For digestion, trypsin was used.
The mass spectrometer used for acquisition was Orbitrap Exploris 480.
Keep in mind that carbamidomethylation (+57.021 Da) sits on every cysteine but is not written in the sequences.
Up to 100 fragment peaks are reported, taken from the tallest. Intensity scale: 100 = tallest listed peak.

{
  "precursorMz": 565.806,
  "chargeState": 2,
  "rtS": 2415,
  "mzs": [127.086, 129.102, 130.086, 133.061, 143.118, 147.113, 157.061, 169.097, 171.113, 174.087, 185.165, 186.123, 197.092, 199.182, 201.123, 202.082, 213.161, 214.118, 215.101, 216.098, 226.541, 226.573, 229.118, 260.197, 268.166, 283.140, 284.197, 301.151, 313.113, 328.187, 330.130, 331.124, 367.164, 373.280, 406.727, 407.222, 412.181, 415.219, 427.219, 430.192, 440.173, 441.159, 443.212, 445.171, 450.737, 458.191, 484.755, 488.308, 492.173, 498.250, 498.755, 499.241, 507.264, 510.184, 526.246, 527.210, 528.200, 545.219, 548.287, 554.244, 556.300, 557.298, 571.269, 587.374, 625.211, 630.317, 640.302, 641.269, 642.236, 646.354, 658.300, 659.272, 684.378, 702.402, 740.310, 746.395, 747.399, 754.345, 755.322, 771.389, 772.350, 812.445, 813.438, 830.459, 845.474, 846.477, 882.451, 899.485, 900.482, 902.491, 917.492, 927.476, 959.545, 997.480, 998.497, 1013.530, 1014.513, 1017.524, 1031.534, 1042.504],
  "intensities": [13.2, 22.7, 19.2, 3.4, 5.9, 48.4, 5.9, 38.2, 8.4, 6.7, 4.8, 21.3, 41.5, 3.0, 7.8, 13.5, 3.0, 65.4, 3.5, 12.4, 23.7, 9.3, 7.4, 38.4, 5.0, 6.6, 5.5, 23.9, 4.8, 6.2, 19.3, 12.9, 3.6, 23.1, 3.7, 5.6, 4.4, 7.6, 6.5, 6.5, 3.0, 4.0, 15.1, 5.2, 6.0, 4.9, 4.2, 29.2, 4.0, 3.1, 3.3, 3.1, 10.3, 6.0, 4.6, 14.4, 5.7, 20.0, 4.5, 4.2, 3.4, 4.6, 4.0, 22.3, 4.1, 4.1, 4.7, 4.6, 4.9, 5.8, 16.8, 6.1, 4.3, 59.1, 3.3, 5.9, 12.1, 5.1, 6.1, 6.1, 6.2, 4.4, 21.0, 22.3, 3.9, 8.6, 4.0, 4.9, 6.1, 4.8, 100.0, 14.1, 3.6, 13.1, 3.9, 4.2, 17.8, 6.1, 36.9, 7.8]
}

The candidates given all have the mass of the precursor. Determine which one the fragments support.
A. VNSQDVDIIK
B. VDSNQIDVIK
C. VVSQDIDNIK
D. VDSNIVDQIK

Candidate A.

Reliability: 0.99
Assigned peaks:
| m/z | ion |
|---|---|
| 917.49 | y8 |
| 214.12 | b2 |
| 702.40 | y6 |
| 147.11 | y1 |
| 197.09 | b2-NH3 |
| 260.20 | y2 |
| 1031.53 | y9 |
| 488.31 | y4 |
| 301.15 | b3 |
| 373.28 | y3 |
| 129.10 | y1-H2O |
| 587.37 | y5 |
| 830.46 | y7 |
| 186.12 | a2 |
| 813.44 | y7-NH3 |
| 330.13 | DVD internal |
| 130.09 | y1-NH3 |
| 1014.51 | y9-NH3 |
| 443.21 | DVDI internal |
| 527.21 | b5-NH3 |
| 202.08 | NS internal |
| 331.12 | SQD internal |
| 216.10 | SQ internal |
| 507.26 | y9-H2O(2+) |
| 201.12 | DI-CO internal |
| 229.12 | DI internal |
| 174.09 | NS-CO internal |
| 283.14 | b3-H2O |
| 430.19 | SQDV internal |
| 328.19 | VDI internal |
| 450.74 | y8-NH3(2+) |
| 407.22 | y7-NH3(2+) |
| 899.49 | y8-H2O |
| 313.11 | SQD-H2O internal |
| 812.45 | y7-H2O |
| 412.18 | b4-NH3 |
| 1013.53 | y9-H2O |
| 406.73 | y7-H2O(2+) |
| 215.10 | DV internal |